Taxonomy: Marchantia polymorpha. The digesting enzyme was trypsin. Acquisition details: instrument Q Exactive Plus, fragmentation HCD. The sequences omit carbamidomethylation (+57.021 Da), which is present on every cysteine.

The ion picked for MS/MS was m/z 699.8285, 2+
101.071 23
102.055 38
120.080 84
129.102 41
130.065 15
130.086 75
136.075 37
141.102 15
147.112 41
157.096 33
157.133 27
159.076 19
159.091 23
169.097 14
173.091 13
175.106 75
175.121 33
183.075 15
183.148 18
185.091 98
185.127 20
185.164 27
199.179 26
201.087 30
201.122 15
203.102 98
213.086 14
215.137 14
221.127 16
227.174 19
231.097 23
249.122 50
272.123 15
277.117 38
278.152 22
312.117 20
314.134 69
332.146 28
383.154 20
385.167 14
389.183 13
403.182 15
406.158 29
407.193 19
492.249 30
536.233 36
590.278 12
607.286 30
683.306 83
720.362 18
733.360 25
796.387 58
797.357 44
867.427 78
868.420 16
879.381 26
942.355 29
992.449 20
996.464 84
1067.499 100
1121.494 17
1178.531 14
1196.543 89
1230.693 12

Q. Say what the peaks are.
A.
* 1067.499 = y9+
* 185.091 = b2-H2O+
* 203.102 = b2+
* 1196.543 = y10+
* 120.080 = imm. F
* 996.464 = y8+
* 683.306 = y5+
* 867.427 = y7+
* 130.086 = y1-NH3+
* 175.106 = a2+
* 314.134 = b3-H2O+
* 796.387 = y6+
* 249.122 = FE-CO internal
* 129.102 = y1-H2O+
* 147.112 = y1+
* 277.117 = FE internal
* 102.055 = imm. E
* 536.233 = y4+
* 201.087 = EA internal
* 406.158 = FEE internal
* 332.146 = b3+
* 157.133 = AI-CO internal
* 231.097 = TE internal
* 278.152 = y2+
* 992.449 = b9+
* 185.127 = AI internal
* 407.193 = y3+
* 1121.494 = b10+
* 403.182 = b4+
* 272.123 = AEA internal
* 183.075 = EA-H2O internal
* 385.167 = b4-H2O+
* 1178.531 = y10-H2O+
* 213.086 = TE-H2O internal
* 173.091 = EA-CO internal
* 389.183 = y3-H2O+

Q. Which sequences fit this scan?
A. TTEAEAIFEEMK, firm